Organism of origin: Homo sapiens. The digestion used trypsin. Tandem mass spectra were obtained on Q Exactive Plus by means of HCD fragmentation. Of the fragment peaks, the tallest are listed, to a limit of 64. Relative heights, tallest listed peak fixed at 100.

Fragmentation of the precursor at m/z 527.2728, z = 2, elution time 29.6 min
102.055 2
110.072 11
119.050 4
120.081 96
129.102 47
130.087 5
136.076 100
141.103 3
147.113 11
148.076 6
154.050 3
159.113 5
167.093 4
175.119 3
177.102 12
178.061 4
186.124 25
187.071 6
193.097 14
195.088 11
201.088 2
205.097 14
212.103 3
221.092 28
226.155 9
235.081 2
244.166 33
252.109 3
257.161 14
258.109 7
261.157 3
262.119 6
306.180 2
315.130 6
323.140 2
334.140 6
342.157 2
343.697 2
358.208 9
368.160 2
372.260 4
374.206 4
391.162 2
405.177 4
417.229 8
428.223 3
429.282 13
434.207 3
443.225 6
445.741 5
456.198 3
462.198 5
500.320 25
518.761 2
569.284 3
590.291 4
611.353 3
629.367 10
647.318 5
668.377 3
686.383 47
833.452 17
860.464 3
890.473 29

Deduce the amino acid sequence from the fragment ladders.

At charge 2+, a precursor m/z of 527.2728 gives a neutral mass of 1052.531 Da.

For the y series, read from the C-terminus and start from water plus a proton (19.018):
y1 147.113: +128.095 = K
y2 244.166: +97.053 = P
y3 372.260: +128.094 = K
y4 429.282: +57.022 = G
y5 500.320: +71.038 = A
y6 629.367: +129.047 = E
y7 686.383: +57.016 = G
y8 833.452: +147.069 = F
y9 890.473: +57.021 = G
Gap between the last y ion and the whole peptide (MH+): 163.07 = Y

b ions in order from the N-terminus, measured from a proton (1.007):
b2 221.092: +220.085 = a gap that could be G + Y
b3 368.160: +147.068 = F

The spectrum is assigned to YGFGEAGKPK, calculated mass 1052.529 Da.

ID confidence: firm
Peak labels: 102.055 -> immonium E, 120.081 -> immonium F, 129.102 -> y1-H2O, 130.087 -> y1-NH3, 136.076 -> immonium Y, 147.113 -> y1, 177.102 -> internal GF-CO, 186.124 -> internal GK, 187.071 -> internal GE, 193.097 -> a2, 201.088 -> internal EA, 205.097 -> internal GF, 221.092 -> b2, 226.155 -> y2-H2O, 244.166 -> y2, 257.161 -> internal AGK, 258.109 -> internal GEA, 262.119 -> internal GFG, 306.180 -> y6-H2O^2, 315.130 -> internal GEAG, 334.140 -> internal FGE, 343.697 -> y7^2, 368.160 -> b3, 372.260 -> y3, 391.162 -> internal GFGE, 405.177 -> internal FGEA, 417.229 -> y8^2, 429.282 -> y4, 445.741 -> y9^2, 500.320 -> y5, 518.761 -> prec-NH3^2, 611.353 -> y6-H2O, 629.367 -> y6, 668.377 -> y7-H2O, 686.383 -> y7, 833.452 -> y8, 890.473 -> y9
Probable second peptide in the scan: GHFNIQPNK, 2+, precursor 527.78. Ions: 195.088 -> b2, 261.157 -> y2, 342.157 -> b3, 358.208 -> y3, 456.198 -> b4, 569.284 -> b5, 860.464 -> y7